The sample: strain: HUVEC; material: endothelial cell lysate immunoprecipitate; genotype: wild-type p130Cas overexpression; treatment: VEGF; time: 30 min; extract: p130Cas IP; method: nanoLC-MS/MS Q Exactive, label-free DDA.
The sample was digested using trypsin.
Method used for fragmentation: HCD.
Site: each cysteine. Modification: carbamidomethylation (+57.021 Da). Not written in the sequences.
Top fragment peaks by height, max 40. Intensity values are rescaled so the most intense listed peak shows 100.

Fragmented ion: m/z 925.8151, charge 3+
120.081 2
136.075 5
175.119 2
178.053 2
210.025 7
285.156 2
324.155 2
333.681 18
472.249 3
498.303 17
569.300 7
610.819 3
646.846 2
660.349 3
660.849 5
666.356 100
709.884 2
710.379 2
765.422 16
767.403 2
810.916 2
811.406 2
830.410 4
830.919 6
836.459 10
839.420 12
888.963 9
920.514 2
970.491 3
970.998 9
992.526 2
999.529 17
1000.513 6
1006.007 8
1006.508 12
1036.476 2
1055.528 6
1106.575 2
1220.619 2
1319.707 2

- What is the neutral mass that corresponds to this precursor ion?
  The neutral mass is 2774.423 Da, from (m/z − 1.00728) × 3.

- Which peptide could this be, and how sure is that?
  ERVLPPEVADGGVVDSGVYAVPPPAER, 99%

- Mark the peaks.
  y6: 666.36
y6++: 333.68
b4: 498.30
y9: 999.53
y7: 765.42
b20++ M+1: 1006.51
b17++: 839.42
y8: 836.46
b18++: 888.96
b20++: 1006.01
y5: 569.30
b21++: 1055.53
b17-NH3++: 830.92
imm Y: 136.08
b17-H2O++: 830.41
b12++: 610.82
b19++: 970.49
y4: 472.25
b13++: 660.35
b13: 1319.71
b12: 1220.62
y1: 175.12
b16++: 810.92
b14++: 709.88
b8: 920.51
y5++: 285.16
b10: 1106.58
int(PPE): 324.16
b15++: 767.40

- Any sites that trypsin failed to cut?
  The peptide has 1, after R2.